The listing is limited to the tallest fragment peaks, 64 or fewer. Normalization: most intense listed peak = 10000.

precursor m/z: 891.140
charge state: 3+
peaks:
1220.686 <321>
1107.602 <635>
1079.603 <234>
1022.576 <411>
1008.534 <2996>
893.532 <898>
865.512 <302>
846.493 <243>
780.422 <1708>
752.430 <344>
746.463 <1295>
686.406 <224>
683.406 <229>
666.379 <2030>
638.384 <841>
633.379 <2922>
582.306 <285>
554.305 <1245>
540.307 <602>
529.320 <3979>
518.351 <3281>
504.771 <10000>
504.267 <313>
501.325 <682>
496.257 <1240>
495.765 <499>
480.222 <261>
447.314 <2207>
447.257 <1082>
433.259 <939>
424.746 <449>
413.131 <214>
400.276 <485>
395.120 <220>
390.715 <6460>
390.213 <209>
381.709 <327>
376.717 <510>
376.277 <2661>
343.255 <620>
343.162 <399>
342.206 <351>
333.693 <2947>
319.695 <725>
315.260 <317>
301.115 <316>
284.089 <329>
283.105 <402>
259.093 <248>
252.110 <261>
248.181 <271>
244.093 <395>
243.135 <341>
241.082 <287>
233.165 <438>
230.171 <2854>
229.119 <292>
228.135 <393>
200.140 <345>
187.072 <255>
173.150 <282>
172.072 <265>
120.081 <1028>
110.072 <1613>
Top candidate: [+229.1629]-LGEHNIDVLEGNEQ[+0.9840]FIN[+0.9840]AAK[+229.1629]
How sure: 0.90
Runners-up: [+229.1629]-LGEHNIDVLEGN[+0.9840]EQFIN[+0.9840]AAK[+229.1629] (0.10)
Modified residues: a TMT 6/10/11-plex tag on the N-terminus, deamidation on Q14, deamidation on N17 and a TMT 6/10/11-plex tag on K20; Calculated mass: 2670.3907 Da; Share of listed intensity explained: 89%; Observed mass: 2670.398 Da
Peak identities for the first candidate: 504.77 (b7++) | 390.72 (b5++) | 529.32 (b3) | 518.35 (y3) | 1008.53 (b7) | 333.69 (b4++) | 633.38 (y4) | 230.17 (tag ion) | 376.28 (y1) | 447.31 (y2) | 666.38 (b4) | 780.42 (b5) | 110.07 (immonium H) | 746.46 (y5) | 554.31 (b8++) | 496.26 (b7-NH3++) | 447.26 (b6++) | 120.08 (immonium F) | 638.38 (a4) | 501.33 (a3) | 1107.60 (b8) | 343.26 (b1) | 495.77 (b7-H2O++) | 400.28 (b2) | 1022.58 (y7) | 283.11 (internal EGN-H2O) | 343.16 (internal NID) | 244.09 (internal NE) | 228.14 (internal NI) | 342.21 (internal VLE) | 200.14 (internal NI-CO) | 752.43 (a5) | 243.14 (internal LE) | 381.71 (b5-H2O++) | 1220.69 (b9) | 315.26 (a1) | 301.12 (internal EGN) | 229.12 (internal ID) | 241.08 (internal EQ[+0.9840]-H2O) | 172.07 (internal GN) | 480.22 (internal HNID) | 252.11 (internal HN) | 187.07 (internal GE) | 259.09 (internal EQ[+0.9840]) | 1079.60 (a8)

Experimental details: Sample from Mus musculus. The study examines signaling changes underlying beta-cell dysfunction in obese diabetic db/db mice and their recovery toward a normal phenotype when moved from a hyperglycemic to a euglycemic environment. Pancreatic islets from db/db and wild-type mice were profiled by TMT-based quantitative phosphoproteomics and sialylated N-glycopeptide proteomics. Sample details: strain: C57BL/6J; material: pancreatic islets.